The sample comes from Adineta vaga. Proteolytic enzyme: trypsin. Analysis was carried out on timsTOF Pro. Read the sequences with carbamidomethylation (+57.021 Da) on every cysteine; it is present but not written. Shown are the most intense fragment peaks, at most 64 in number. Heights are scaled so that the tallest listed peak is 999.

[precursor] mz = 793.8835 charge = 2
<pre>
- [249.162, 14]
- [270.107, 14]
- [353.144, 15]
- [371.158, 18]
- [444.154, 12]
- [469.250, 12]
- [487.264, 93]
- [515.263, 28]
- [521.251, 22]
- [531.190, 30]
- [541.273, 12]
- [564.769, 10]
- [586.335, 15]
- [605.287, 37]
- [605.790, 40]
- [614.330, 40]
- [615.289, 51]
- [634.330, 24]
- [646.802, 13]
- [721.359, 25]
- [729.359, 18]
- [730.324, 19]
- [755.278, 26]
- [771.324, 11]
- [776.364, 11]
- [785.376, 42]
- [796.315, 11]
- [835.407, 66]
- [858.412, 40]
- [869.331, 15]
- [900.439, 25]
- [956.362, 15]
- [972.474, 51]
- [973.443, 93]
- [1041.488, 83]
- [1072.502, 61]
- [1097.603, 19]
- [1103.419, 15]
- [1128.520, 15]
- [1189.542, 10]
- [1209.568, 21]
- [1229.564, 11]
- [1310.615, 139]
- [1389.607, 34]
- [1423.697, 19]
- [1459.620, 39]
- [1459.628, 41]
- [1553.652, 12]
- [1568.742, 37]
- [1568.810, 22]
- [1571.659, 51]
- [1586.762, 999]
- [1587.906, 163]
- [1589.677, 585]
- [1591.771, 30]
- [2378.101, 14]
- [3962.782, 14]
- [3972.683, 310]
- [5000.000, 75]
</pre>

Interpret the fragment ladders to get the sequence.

The 2+ precursor ion, m/z 793.8835, has neutral mass 1585.752 Da.

Here is the y series, read from the C-terminus and starting from water plus a proton (19.018):
y 615.289: +596.271 = a gap, not read here
y 730.324: +115.035 = D
y 858.412: +128.088 = K
y 973.443: +115.031 = D
y 1072.502: +99.059 = V
y 1209.568: +137.066 = H
y 1310.615: +101.047 = T
y 1423.697: +113.082 = L/I
End of the y ladder to MH+: 163.06 = Y

We read the b series from the N-terminus, starting from a proton (1.007):
b 515.263: +514.256 = a gap, not read here
b 614.330: +99.067 = V
b 729.359: +115.029 = D
b 972.474: +243.115 = possibly D + K, or G + W, or R + S (order not shown)
Last b ion to whole peptide (MH+, less water): 596.28 = a gap, not read here

These singly charged ions give only part of the sequence: YLTHVDKD(596.271 Da). Any L could be I.

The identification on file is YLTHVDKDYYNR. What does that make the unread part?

YYNR accounts for the 596.271 gap (calc. 596.271).
Calculated mass 1585.753 Da; observed 1585.752 Da.

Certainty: 0.99
Marked peaks: 615.289 [y4+]; 730.324 [y5+]; 858.412 [y6+]; 973.443 [y7+]; 1072.502 [y8+]; 1209.568 [y9+]; 605.287 [y9++]; 1310.615 [y10+]; 1423.697 [y11+]; 515.263 [b4+]; 614.330 [b5+]; 729.359 [b6+]; 972.474 [b8+]; 646.802 [y10-H2O++]; 249.162 [a2+]; 487.264 [a4+]; 586.335 [a5+]; 785.376 [prec-NH3++]; 1586.762 [prec+]; 605.790 [y9++ isotope]